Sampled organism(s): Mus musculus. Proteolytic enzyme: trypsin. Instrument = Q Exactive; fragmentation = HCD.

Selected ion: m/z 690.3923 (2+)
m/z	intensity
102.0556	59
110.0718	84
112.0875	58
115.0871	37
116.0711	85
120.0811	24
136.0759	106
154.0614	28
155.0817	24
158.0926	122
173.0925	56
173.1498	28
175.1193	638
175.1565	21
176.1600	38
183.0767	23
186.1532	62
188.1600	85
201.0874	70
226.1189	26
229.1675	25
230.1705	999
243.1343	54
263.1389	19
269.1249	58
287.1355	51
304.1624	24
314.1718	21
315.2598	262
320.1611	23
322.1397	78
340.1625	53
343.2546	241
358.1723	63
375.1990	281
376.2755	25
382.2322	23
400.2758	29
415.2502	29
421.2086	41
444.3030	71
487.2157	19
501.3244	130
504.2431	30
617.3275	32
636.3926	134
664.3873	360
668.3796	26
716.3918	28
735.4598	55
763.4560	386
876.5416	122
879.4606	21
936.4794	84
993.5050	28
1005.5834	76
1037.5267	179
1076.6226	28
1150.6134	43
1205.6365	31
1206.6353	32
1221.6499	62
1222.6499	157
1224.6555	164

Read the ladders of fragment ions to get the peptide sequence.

The precursor ion (m/z 690.3923, charge 2+) has a neutral mass of 1378.770 Da.

y series, C-terminal residue first, counted from water plus a proton (19.018):
y1 175.1193: +156.1015 = R
y2 304.1624: +129.0431 = tentatively E
y3 375.1990: +71.0366 = A
y4 504.2431: +129.0441 = E
y5 617.3275: +113.0844 = L/I
y6 716.3918: +99.0643 = V
y7 879.4606: +163.0688 = Y
y8 936.4794: +57.0188 = G
y9 1037.5267: +101.0473 = T
What remains between the final y ion and the whole peptide (MH+)? 342.25 = L/I with the terminal +229.16

Take a proton (1.007) as the start and read the b series from the N-terminus:
b1 343.2546: +342.2473 = L/I with the terminal +229.16
b2 444.3030: +101.0484 = T
b3 501.3244: +57.0214 = G
b4 664.3873: +163.0629 = Y
b5 763.4560: +99.0687 = V
b6 876.5416: +113.0856 = L/I
b7 1005.5834: +129.0418 = E
b8 1076.6226: +71.0392 = A
Step from the last b ion to MH+ less water: 285.14 = a gap that could be E + R, or V + W

Partial sequence: (tmt)-LTGYVLEA<129.0431>R. Leu and Ile weigh the same, so both are written L.

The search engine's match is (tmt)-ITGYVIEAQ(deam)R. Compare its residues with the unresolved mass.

Gap 129.0431 -> Q(deam) (129.043)
Its calculated mass is 1378.766 Da, and the precursor gives 1378.770.

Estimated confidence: 99%
Fragment ions: 102.0556: immonium E, 112.0875: immonium R-NH3, 136.0759: immonium Y, 158.0926: y1-NH3, 173.0925: EA-CO internal, 175.1193: y1, 183.0767: EA-H2O internal, 201.0874: EA internal, 230.1705: intact tag, 243.1343: IE internal, 263.1389: YV internal, 287.1355: y2-NH3, 304.1624: y2, 314.1718: IEA internal, 315.2598: a1, 320.1611: GYV internal, 322.1397: TGY internal, 343.2546: b1, 358.1723: y3-NH3, 375.1990: y3, 421.2086: TGYV internal, 444.3030: b2, 487.2157: y4-NH3, 501.3244: b3, 504.2431: y4, 617.3275: y5, 636.3926: a4, 664.3873: b4, 716.3918: y6, 735.4598: a5, 763.4560: b5, 876.5416: b6, 879.4606: y7, 936.4794: y8, 1005.5834: b7, 1037.5267: y9, 1076.6226: b8